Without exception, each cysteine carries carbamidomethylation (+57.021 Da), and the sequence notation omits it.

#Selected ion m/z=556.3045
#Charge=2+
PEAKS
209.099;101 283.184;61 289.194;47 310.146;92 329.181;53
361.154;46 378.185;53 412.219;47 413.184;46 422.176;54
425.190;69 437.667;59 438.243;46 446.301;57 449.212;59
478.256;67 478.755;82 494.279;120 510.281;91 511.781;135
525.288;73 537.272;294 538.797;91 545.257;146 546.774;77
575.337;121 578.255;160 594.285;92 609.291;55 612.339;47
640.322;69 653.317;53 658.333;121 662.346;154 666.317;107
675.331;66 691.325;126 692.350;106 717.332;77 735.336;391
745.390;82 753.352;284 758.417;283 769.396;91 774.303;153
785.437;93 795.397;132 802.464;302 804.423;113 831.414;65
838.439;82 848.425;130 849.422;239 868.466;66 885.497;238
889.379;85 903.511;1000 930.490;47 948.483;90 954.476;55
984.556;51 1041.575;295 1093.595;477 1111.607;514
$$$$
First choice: AHTNIESLVK (confidence 99%)
Calculated mass: 1110.6033 Da
Error: -8.0 ppm
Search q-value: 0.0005
Neutral mass: 1110.594 Da
Peak assignments: [(903.511, "y8"), (1111.607, "prec"), (735.336, "b7-H2O"), (802.464, "y7"), (537.272, "b5"), (753.352, "b7"), (885.497, "y8-H2O"), (511.781, "y9-H2O^2"), (848.425, "b8-H2O"), (575.337, "y5"), (666.317, "b6"), (785.437, "y7-NH3"), (310.146, "b3"), (948.483, "b9-NH3"), (446.301, "y4"), (329.181, "internal TNI")]

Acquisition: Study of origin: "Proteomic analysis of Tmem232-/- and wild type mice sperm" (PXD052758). Origin (species): Mus musculus. Sample conditions: material: sperm from caudal epididymis; time: 8 weeks old; multiplexed genotypes: Tmem232 knockout and wild type. Cleaved with trypsin. Acquisition instrument: timsTOF Pro. The software merged each recognised isotope cluster into one peak at charge 1.